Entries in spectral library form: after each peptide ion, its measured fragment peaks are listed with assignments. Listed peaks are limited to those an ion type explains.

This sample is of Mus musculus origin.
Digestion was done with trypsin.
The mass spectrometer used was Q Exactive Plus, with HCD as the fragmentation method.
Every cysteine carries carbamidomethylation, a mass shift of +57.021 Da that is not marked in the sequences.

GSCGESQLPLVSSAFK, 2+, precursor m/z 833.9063
120.081 [9] = imm. F;
129.102 [11] = y1-H2O+;
133.043 [21] = imm. C(cam);
147.112 [10] = y1+;
211.144 [7] = LP internal;
216.098 [6] = SQ internal;
218.059 [6] = CG internal;
287.080 [16] = b3-H2O+;
294.180 [9] = y2+;
347.101 [17] = CGE internal;
452.252 [10] = y4+;
473.141 [7] = b5-H2O+;
539.281 [33] = y5+;
638.349 [19] = y6+;
801.316 [7] = b8-H2O+;
848.486 [100] = y8+;
961.570 [25] = y9+;
1089.628 [11] = y10+;
1176.660 [23] = y11+
Match probability: 99%

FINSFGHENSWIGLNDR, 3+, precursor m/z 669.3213
159.091 [25] = imm. W;
175.119 [26] = y1+;
195.087 [5] = GH internal;
233.164 [75] = a2+;
261.159 [13] = b2+;
324.130 [4] = GHE internal;
387.162 [5] = y3-NH3+;
404.189 [10] = y3+;
517.271 [10] = y4+;
574.293 [100] = y5+;
687.378 [42] = y6+;
699.330 [7] = y12++;
772.867 [4] = y13++;
773.368 [5] = y13++ M+1;
816.377 [4] = y14++;
816.882 [6] = y14++ M+1;
864.893 [10] = y15-NH3++;
960.489 [13] = y8+;
1074.529 [19] = y9+;
1115.483 [5] = b10-H2O+;
1116.482 [6] = b10-NH3+;
1133.501 [8] = b10+;
1186.556 [5] = y10-NH3+;
1203.572 [21] = y10+;
1340.626 [5] = y11+;
1397.656 [10] = y12+
Match probability: 99%